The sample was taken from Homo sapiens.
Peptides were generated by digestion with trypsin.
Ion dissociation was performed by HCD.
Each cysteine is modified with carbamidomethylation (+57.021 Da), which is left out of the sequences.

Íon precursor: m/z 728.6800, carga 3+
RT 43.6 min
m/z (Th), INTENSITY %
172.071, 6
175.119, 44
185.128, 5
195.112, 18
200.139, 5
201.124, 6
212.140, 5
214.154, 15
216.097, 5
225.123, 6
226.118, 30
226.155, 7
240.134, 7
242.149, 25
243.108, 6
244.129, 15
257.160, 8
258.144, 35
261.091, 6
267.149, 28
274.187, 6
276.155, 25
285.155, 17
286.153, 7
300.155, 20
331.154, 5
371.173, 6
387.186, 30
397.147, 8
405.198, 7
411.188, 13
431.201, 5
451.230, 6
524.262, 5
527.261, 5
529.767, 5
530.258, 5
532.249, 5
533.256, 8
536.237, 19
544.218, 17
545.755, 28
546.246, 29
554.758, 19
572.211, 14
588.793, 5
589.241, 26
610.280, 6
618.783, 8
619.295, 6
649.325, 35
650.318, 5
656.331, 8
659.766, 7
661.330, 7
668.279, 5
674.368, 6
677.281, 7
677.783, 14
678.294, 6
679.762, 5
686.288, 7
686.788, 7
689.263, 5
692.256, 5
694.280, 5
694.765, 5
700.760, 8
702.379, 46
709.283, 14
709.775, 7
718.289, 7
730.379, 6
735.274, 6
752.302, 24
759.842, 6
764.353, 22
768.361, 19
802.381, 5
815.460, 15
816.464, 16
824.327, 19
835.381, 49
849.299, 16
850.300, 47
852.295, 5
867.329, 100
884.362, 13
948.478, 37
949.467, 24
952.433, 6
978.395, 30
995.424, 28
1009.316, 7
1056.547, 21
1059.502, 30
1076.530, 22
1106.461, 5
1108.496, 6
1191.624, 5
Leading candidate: (+43.01)-MREEYDKIQIADLMEEK (99%)
Modified residues: carbamylation on the N-terminus
Formula: C92H150N24O33S2
Calculated mass: 2183.0239 Da
Error: -2.6 ppm
Matched intensity: 56%
From protein: Gamma-interferon-inducible protein 16 (IFI16, Q16666)
Location: 39-55
Protein's organism: Homo sapiens
Ion assignments: 185.13 [int IA], 214.15 [int IQ-CO], 242.15 [int IQ], 244.13 [int DK], 258.14 [y2-H2O], 261.09 [int ME], 276.16 [y2], 286.15 [int RE], 300.16 [int IAD], 331.15 [b2], 387.19 [y3-H2O], 405.20 [y3], 529.77 [y9-H2O++], 530.26 [y9-NH3++], 536.24 [y4], 545.76 [b8-H2O++], 546.25 [b8-NH3++], 554.76 [b8++], 572.21 [b4-NH3], 589.24 [b4], 610.28 [b9-NH3++], 618.78 [b9++], 649.33 [y5], 735.27 [b5-NH3], 752.30 [b5], 759.84 [b12-NH3++], 764.35 [y6], 768.36 [b12++], 835.38 [y7], 850.30 [b6-NH3], 867.33 [b6], 948.48 [y8], 978.40 [b7-NH3], 995.42 [b7], 1059.50 [y9-NH3], 1076.53 [y9], 1108.50 [b8]